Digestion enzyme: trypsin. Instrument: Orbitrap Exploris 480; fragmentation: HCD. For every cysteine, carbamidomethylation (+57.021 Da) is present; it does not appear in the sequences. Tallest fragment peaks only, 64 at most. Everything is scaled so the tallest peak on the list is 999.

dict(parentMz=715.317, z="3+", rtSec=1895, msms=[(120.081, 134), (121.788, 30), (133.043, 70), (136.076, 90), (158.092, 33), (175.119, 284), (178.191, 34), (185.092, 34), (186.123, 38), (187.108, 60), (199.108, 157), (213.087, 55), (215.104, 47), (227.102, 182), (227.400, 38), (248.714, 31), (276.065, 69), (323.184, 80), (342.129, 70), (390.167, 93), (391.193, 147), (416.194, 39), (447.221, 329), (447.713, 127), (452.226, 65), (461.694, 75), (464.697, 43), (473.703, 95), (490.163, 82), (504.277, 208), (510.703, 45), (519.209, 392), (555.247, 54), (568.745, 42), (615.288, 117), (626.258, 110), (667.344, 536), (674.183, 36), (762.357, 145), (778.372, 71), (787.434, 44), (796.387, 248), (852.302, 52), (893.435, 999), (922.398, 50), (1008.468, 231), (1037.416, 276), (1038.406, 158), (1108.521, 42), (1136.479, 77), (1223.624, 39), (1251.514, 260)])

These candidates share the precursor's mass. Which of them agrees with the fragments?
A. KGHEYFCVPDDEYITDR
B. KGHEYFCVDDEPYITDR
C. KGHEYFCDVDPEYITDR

C - KGHEYFCDVDPEYITDR. Matched b and y ions: 12 for A, 18 for B and 20 for C.

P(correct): 99%
Explained peaks: imm(F) at 120.081, imm(C(cam)) at 133.043, imm(Y) at 136.076, y1-NH3+ at 158.092, y1+ at 175.119, internal-DP-CO at 185.092, b2+ at 186.123, internal-DV-CO at 187.108, internal-PE-CO at 199.108, internal-DP at 213.087, internal-DV at 215.104, internal-PE at 227.102, internal-CD at 276.065, b3+ at 323.184, internal-DPE at 342.129, internal-PEY at 390.167, y3+ at 391.193, y7++ at 447.221, b4+ at 452.226, b7++ at 461.694, internal-CDVD at 490.163, y4+ at 504.277, b8-NH3++ at 510.703, b8++ at 519.209, b9++ at 568.745, b5+ at 615.288, b10++ at 626.258, y5+ at 667.344, b6+ at 762.357, y6-H2O+ at 778.372, y6+ at 796.387, y7+ at 893.435, y8+ at 1008.468, b8+ at 1037.416, b9+ at 1136.479, b10+ at 1251.514